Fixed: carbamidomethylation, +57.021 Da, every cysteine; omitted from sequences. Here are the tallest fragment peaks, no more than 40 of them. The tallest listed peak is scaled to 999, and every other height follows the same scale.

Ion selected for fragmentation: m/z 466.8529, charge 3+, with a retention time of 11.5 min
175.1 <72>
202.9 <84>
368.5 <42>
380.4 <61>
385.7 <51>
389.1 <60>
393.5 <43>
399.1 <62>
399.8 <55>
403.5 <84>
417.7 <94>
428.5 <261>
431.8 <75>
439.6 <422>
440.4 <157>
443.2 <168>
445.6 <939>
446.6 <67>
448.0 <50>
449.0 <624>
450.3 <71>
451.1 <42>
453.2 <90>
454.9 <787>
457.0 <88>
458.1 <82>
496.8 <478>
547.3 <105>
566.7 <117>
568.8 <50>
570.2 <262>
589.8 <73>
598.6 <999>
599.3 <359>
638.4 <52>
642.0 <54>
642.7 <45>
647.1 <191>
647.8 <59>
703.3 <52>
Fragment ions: 399.1 [y3 +SHR]; 403.5 [y6++ +MEM[Oxidation]]; 453.2 [y7++ +V]; 496.8 [y8++ +S]; 570.2 [y9++ +M[Oxidation]]; 598.6 [y10++ +G]; 202.9 [b2 +DS]; 389.1 [b4-H2O]
Plausible peptides:
1. DSGM[Oxidation]SVMEM[Oxidation]SHR	about even
2. DSGM[Oxidation]SVM[Oxidation]EMSHR	about even
Too few site-determining ions to place the modification firmly.
Protein match: Phosphoserine aminotransferase (serC, A0A2T5IN74)
Protein positions: 31-42
Measured neutral mass: 1397.537 Da

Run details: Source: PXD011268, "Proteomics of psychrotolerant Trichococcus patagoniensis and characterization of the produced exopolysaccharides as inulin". Source organism: Trichococcus patagoniensis. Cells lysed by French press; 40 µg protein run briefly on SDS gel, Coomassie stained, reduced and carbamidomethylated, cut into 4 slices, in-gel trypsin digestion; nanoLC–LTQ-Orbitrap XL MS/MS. Protease for the digest: trypsin. For these spectra the fragmentation method was CID. The fragment scans are low resolution (about ±0.5 m/z).